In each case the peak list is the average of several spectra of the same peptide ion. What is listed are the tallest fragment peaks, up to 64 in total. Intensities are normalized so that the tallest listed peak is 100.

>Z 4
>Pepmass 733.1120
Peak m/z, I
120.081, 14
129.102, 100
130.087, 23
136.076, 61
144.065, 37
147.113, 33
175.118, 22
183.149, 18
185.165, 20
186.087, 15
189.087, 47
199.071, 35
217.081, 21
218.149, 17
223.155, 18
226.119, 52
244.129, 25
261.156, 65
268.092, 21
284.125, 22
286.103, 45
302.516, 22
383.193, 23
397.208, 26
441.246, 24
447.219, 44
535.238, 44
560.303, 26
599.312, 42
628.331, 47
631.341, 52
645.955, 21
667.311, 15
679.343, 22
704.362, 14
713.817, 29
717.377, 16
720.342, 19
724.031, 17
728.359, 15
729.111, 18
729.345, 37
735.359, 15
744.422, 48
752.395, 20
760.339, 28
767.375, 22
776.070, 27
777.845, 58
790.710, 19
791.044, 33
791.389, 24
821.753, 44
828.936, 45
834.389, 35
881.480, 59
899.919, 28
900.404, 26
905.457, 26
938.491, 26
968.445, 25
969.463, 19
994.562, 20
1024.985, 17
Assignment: DTSYHRPPDIEDAGLMHLHLAIGENK
Posterior probability: 0.99
Next best: n/a
Modifications: none
Theoretical neutral mass: 2928.4188 Da
Bond coverage: 18 of 25
Annotated peaks:
m/z 129.102: y1-H2O
m/z 130.087: y1-NH3
m/z 136.076: imm Y
m/z 147.113: y1
m/z 189.087: a2
m/z 199.071: b2-H2O
m/z 217.081: b2
m/z 244.129: y2-NH3
m/z 261.156: y2
m/z 286.103: b3-H2O
m/z 441.246: y8(2+)
m/z 447.219: y4
m/z 535.238: b9(2+)
m/z 560.303: y5
m/z 631.341: y6
m/z 645.955: b17(3+)
m/z 704.362: y25(4+)
m/z 713.817: b12(2+)
m/z 724.031: y20(3+)
m/z 729.345: b19(3+)
m/z 744.422: y7
m/z 752.395: y14(2+)
m/z 760.339: b6
m/z 776.070: y21(3+)
m/z 777.845: b14(2+)
m/z 790.710: b21(3+)
m/z 791.044: b21(3+) iso1
m/z 791.389: b21(3+) iso2
m/z 821.753: y22(3+)
m/z 834.389: b15(2+)
m/z 881.480: y8
m/z 899.919: b16(2+)
m/z 968.445: b17(2+)
m/z 994.562: y9
m/z 1024.985: b18(2+)

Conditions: In terms of species, the sample is from Escherichia coli. Dissociation method: HCD.